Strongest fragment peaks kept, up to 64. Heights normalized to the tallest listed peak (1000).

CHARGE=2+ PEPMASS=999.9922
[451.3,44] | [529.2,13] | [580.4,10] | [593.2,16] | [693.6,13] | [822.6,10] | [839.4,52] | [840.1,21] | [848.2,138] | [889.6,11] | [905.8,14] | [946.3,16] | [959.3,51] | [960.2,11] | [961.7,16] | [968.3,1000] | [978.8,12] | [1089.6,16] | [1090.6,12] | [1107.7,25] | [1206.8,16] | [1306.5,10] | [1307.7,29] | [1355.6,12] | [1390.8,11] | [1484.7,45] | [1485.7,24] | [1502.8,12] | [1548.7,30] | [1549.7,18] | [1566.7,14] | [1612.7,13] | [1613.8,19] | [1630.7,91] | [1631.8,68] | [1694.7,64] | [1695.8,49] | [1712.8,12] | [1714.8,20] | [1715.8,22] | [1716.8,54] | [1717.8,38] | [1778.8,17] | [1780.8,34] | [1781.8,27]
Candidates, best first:
#1 (ac)-M(ox)DQC(cam)VTVERELEK(itraq8), 99%
Modifications: acetylation on the N-terminus, oxidation on M1, carbamidomethylation on C4 and an iTRAQ 8-plex tag on K13
Elemental formula: C75[13C]7H139N22[15N]O30S2
Matched intensity: 15%
Bond coverage: 7 of 12
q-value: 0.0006
From protein: Required for meiotic nuclear division 5 homolog A (Rmnd5a, A0ABK0M194)
Residues: 1-13
Precursor neutral mass: 1997.970 Da
Peak identities:
| m/z | ion |
|---|---|
| 451.3 | y1+ |
| 580.4 | y2+ |
| 593.2 | b4+ |
| 848.2 | y11++ |
| 1089.6 | y6-H2O+ |
| 1107.7 | y6+ |
| 1306.5 | b10+ |
| 1307.7 | y8+ |
| 1548.7 | b12+ |
| 1549.7 | b12+ 13C |

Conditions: Taxonomy: Rattus rattus. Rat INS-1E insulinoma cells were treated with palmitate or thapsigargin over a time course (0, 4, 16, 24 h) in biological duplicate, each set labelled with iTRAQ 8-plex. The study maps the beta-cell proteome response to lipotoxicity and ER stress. Sample conditions: material: INS-1E insulinoma cells; strain: INS-1E. Cleavage enzyme: trypsin. The instrument was LTQ Orbitrap Velos, and the fragmentation method was CID. Fragment tolerance: 0.5 m/z.